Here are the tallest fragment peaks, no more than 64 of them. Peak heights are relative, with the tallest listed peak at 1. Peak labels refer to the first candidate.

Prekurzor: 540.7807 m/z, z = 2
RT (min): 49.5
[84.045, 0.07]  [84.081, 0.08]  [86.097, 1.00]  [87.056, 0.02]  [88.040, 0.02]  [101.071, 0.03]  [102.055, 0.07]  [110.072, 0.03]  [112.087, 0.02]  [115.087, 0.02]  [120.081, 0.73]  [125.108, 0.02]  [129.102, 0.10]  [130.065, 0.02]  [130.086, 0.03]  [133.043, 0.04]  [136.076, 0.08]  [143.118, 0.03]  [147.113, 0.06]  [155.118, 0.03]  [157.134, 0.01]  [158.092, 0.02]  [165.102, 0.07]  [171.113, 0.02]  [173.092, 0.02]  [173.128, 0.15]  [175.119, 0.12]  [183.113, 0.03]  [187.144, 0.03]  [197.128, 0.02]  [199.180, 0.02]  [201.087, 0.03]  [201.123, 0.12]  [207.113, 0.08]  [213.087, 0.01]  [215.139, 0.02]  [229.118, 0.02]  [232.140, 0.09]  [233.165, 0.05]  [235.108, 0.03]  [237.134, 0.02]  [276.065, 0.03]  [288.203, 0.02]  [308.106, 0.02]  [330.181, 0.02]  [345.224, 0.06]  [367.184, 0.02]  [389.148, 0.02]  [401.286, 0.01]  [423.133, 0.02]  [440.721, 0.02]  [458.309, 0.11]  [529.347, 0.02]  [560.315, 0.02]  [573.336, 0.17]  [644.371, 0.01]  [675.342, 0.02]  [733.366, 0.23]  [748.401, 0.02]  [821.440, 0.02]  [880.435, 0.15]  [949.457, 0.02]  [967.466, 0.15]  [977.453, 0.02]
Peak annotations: 175.119: y1 +R; 232.140: y2 +G; 345.224: y3 +L; 458.309: y4 +L; 573.336: y5 +D; 733.366: y6 +C(cam); 367.184: y6(2+); 880.435: y7 +F; 440.721: y7(2+); 967.466: y8 +S; 201.123: b2 +LS; 158.092: y1-NH3; 949.457: y8-H2O; 183.113: b2-H2O; 330.181: b3-H2O; 173.128: a2; 143.118: LG-CO internal; 171.113: LG internal; 207.113: SF-CO internal; 229.118: DL internal; 235.108: SF internal; 276.065: C(cam)D internal; 308.106: FC(cam) internal; 389.148: C(cam)DL internal; 423.133: FC(cam)D internal; 86.097: imm L/I; 88.040: imm D; 112.087: imm R-NH3; 120.081: imm F; 133.043: imm C(cam)
Candidate: LSFC(cam)DLLGR - high, 99%
Modified residues: carbamidomethylation on C4 | Chemical formula: C47H77N13O14S | Error: +3.2 ppm | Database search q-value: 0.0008 | Source protein: glutamine synthetase (Cst_c17800, L7VKV0) | Protein positions: 22-30 | Species: Thermoclostridium stercorarium | Precursor neutral mass: 1079.547 Da | Residues whose order the peaks leave open: none

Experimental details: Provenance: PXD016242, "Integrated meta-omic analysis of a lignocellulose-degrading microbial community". Experimental condition: organism: SEM1b microbial consortium (Ruminiclostridium thermocellum, Coprothermobacter proteolyticus, Methanothermobacter thermautotrophicus and others); material: cells from culture; medium: spruce cellulose medium; time: 23 h. The protease here was trypsin. The instrument was Q Exactive, and the fragmentation method was HCD.